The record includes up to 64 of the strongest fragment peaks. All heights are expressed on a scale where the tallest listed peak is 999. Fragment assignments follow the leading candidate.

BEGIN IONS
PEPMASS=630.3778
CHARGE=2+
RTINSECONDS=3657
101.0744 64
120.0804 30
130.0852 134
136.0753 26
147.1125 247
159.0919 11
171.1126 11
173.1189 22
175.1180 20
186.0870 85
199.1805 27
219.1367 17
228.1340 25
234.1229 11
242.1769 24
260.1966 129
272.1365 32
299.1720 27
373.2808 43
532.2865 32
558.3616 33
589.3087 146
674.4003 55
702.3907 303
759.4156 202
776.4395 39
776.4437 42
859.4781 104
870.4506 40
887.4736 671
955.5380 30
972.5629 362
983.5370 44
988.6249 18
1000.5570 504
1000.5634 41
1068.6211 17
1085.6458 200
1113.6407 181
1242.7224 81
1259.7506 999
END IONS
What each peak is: 147.1125 [y1+ +K] | 260.1966 [y2+ +I] | 373.2808 [y3+ +L] | 558.3616 [y5+ +GQ] | 988.6249 [y9+] | 272.1365 [b2+ +RD] | 532.2865 [b4+ +LF] | 589.3087 [b5+ +G] | 702.3907 [b6+ +I] | 759.4156 [b7+ +G] | 887.4736 [b8+ +Q] | 1000.5570 [b9+ +L] | 1113.6407 [b10+ +I] | 130.0852 [y1-NH3+] | 1085.6458 [y10-H2O+] | 870.4506 [b8-NH3+] | 983.5370 [b9-NH3+] | 674.4003 [a6+] | 859.4781 [a8+] | 972.5629 [a9+] | 1259.7506 [precursor+] | 171.1126 [internal GI] | 186.0870 [internal GQ] | 228.1340 [internal GIG] | 299.1720 [internal IGQ] | 120.0804 [imm. F]
Assignment: RDLFGIGQLIK, probability 99%
Modified residues: none | Elemental formula: C58H98N16O15 | Calculated monoisotopic mass: 1258.7398 Da | Precursor error: +1.0 ppm | Intensity explained: 91% | Backbone bonds with an ion: 8 of 10 | Precursor neutral mass: 1258.741 Da | Order not fixed by the main ion series: R1-D2, L3-F4

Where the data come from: Derived from Acipenser baerii. Protein cleavage by trypsin. Which instrument? Orbitrap Exploris 480.